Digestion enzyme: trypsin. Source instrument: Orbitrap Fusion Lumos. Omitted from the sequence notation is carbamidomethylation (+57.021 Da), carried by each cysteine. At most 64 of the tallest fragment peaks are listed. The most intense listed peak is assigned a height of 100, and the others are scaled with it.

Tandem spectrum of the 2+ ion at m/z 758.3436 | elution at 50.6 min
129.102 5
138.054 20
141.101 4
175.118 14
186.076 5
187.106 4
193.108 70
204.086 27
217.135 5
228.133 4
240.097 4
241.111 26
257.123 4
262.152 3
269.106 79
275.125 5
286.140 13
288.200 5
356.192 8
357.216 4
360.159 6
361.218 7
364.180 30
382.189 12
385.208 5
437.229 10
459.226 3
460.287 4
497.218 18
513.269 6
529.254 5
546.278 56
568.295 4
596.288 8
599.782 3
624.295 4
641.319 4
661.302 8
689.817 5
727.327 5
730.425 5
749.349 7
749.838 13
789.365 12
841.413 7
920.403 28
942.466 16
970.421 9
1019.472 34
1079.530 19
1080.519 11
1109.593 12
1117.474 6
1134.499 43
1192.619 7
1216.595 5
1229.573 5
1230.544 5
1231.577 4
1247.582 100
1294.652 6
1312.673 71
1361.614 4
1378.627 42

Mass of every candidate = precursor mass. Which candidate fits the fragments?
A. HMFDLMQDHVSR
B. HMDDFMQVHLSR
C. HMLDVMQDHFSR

Chosen: C (HMLDVMQDHFSR). Counting the matched b and y ions gives 8 for A, 7 for B and 18 for C.

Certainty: high
Peaks accounted for: [(175.118, "y1"), (262.152, "y2"), (546.278, "y4"), (661.302, "y5"), (789.365, "y6"), (920.403, "y7"), (1019.472, "y8"), (1134.499, "y9"), (1247.582, "y10"), (624.295, "y10(2+)"), (1378.627, "y11"), (689.817, "y11(2+)"), (269.106, "b2"), (382.189, "b3"), (497.218, "b4"), (596.288, "b5"), (727.327, "b6"), (970.421, "b8"), (529.254, "y4-NH3"), (1117.474, "y9-NH3"), (1229.573, "y10-H2O"), (1230.544, "y10-NH3"), (364.180, "b3-H2O"), (241.111, "a2"), (568.295, "a5"), (749.349, "p-H2O(2+)"), (749.838, "p-NH3(2+)"), (360.159, "internal MLD"), (459.226, "internal MLDV")]